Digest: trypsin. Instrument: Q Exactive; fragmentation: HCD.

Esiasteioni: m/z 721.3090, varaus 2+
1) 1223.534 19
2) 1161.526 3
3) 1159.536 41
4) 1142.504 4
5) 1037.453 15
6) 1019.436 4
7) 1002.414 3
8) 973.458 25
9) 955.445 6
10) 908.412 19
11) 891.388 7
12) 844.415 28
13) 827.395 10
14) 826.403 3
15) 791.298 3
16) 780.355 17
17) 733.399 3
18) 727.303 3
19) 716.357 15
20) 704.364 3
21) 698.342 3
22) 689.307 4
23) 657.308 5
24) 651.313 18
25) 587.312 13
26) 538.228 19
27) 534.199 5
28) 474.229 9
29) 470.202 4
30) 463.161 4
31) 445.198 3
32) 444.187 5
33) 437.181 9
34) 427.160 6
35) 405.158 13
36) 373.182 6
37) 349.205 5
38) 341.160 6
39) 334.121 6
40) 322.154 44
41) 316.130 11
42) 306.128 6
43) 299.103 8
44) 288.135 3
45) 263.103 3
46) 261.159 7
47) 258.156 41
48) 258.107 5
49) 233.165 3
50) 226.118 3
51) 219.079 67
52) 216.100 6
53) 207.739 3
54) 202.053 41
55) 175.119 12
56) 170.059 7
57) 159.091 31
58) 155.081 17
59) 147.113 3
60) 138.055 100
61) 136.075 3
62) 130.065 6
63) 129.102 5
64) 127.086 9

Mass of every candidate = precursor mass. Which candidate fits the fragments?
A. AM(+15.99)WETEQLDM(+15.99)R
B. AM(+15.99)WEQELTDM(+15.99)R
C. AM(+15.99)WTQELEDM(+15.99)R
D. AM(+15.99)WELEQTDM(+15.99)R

Answer B: AM(+15.99)WEQELTDM(+15.99)R. Compare the matched b and y ions: 9 for A, 13 for B, 7 for C and 10 for D.

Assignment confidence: 99%
Annotated peaks:
219.08	b2
322.15	y2
1159.54	y9-CH4SO
258.16	y2-CH4SO
159.09	immonium W
844.42	y7-CH4SO
973.46	y8-CH4SO
538.23	y4
908.41	y7
1223.53	y9
651.31	y5
155.08	b2-CH4SO
780.36	y6
716.36	y6-CH4SO
1037.45	y8
587.31	y5-CH4SO
405.16	b3
175.12	y1
474.23	y4-CH4SO
437.18	y3
891.39	y7-NH3
373.18	y3-CH4SO
341.16	b3-CH4SO
444.19	WEQ internal
534.20	b4
470.20	b4-CH4SO
1019.44	y8-H2O
689.31	parent-CH4SO++
463.16	M(+15.99)WE internal
727.30	b6-CH4SO
791.30	b6